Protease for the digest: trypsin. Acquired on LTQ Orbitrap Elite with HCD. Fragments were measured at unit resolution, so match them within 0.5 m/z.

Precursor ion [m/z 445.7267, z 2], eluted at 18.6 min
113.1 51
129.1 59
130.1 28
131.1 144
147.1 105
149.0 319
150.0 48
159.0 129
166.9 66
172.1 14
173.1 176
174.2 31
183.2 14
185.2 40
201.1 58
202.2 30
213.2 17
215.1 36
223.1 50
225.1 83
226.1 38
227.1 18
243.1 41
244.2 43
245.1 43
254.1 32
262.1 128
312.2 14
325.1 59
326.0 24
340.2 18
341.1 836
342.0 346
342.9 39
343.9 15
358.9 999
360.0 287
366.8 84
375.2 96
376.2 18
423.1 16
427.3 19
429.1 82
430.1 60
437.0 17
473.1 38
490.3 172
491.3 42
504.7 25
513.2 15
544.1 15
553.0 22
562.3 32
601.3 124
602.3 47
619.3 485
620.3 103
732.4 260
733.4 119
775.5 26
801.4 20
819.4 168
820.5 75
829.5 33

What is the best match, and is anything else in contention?
ASIEDLDK
P(correct): 0.99

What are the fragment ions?
y1-H2O+ = 129.1, a2+ = 131.1, y1+ = 147.1, b2+ = 159.0, y2-NH3+ = 245.1, b3-H2O+ = 254.1, y2+ = 262.1, y6++ = 366.8, y3+ = 375.2, y3+ M+1 = 376.2, y4-NH3+ = 473.1, y4+ = 490.3, y4+ M+1 = 491.3, y5-H2O+ or a6+ = 601.3, y5+ = 619.3, y5+ M+1 = 620.3, y6+ = 732.4, y6+ M+1 = 733.4, y7-H2O+ = 801.4, y7+ = 819.4, y7+ M+1 = 820.5

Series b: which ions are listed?
b2.

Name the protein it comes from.
DNA integrity scanning protein DisA (disA, B8I5Q6, Ruminiclostridium cellulolyticum), residues 323 to 330.